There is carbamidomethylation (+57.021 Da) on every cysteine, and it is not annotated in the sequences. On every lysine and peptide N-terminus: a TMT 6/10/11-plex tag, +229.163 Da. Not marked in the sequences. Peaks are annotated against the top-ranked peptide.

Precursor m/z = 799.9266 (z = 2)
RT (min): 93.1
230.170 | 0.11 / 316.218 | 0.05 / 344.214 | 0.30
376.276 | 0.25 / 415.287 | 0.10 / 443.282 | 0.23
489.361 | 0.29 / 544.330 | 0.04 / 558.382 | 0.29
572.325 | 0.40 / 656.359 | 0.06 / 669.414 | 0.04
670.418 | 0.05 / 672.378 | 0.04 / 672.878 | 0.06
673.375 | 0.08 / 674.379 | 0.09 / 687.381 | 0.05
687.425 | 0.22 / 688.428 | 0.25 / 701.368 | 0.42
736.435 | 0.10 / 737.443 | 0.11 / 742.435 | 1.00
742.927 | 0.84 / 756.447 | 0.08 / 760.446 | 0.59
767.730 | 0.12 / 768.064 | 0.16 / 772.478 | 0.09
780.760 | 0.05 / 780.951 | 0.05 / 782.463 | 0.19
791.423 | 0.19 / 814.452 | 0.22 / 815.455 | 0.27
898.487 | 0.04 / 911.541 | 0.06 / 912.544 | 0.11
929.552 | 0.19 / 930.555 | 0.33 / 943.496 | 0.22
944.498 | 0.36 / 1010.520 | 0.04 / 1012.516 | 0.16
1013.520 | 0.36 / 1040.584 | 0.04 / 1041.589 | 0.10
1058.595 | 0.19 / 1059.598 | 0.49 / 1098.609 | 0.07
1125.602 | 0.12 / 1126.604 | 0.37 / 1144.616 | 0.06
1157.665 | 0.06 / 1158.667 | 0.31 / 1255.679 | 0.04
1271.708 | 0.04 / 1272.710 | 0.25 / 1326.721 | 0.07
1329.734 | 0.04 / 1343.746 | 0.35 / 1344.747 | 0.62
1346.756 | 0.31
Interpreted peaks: 376.28 -> y(1) +K | 489.36 -> y(2) +L | 656.36 -> y(3) +S[+79.9663] | 898.49 -> y(5) +LE | 344.21 -> b(1) +N | 443.28 -> b(2) +V | 572.33 -> b(3) +E | 701.37 -> b(4) +E | 814.45 -> b(5) +L | 943.50 -> b(6) +E | 558.38 -> y(3)-H3PO4 | 687.43 -> y(4)-H3PO4 | 929.55 -> y(6)-H3PO4 | 1058.60 -> y(7)-H3PO4 | 1157.67 -> y(8)-H3PO4 | 1012.52 -> b(7)-H3PO4 | 1125.60 -> b(8)-H3PO4 | 316.22 -> a(1) | 415.29 -> a(2) | 544.33 -> a(3) | 673.38 -> a(4) | 230.17 -> whole tag
Assignment: NVEELES[+79.9663]LK
Conf.: 0.99
Could also be: none
Molecular formula: C61[13C]8H118N13[15N]2O25P | Theoretical neutral mass: 1597.8370 Da | Backbone bonds with an ion: 8 of 8 | Source protein: V-type proton ATPase subunit a, putative (PF3D7_0806800, Q8IAQ8) | Residues: 247-255

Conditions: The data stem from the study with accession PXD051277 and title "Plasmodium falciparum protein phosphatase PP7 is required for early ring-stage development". Sample origin: Plasmodium falciparum 3D7. Conditions of this sample: strain: 3D7 DiCre PP7-HA:loxP; material: schizonts (saponin-lysed parasite pellet); medium: RPMI 1640 with Albumax II in human erythrocytes; extract: SMOAC phosphopeptide enrichment, basic reversed-phase fractionation; tmt channels: vehicle (DMSO) vs rapamycin-induced PP7 disruption, 5 each; fraction: fraction 4. Enzymatic digestion was performed using trypsin. The mass spectrometer used was Orbitrap Eclipse, with CID as the fragmentation method.